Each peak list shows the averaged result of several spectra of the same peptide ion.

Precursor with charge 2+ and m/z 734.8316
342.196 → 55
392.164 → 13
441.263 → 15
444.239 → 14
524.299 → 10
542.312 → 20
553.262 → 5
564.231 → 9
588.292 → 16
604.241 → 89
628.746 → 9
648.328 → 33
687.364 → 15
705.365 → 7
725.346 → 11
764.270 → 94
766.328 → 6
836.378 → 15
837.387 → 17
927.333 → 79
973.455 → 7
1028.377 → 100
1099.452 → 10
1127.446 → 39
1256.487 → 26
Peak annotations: 392.164: y3 +C[+57.0215]GR, 604.241: y5 +PD, 764.270: y6 +C[+57.0215], 927.333: y7 +Y, 1028.377: y8 +T, 1127.446: y9 +V, 564.231: y9 2+, 1256.487: y10 +E, 628.746: y10 2+, 342.196: b3 +VLE, 441.263: b4 +V, 542.312: b5 +T, 705.365: b6 +Y, 524.299: b5-H2O, 687.364: b6-H2O
Top hit: VLEVTYC[+57.0215]PDC[+57.0215]GR
P(correct): 0.99
Alternatives: -
Modified residues: carbamidomethylation on C7 and carbamidomethylation on C10
Chemical formula: C61H97N17O21S2
Calculated mass: 1467.6486 Da

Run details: Derived from Zea mays. Fragmentation used: CID.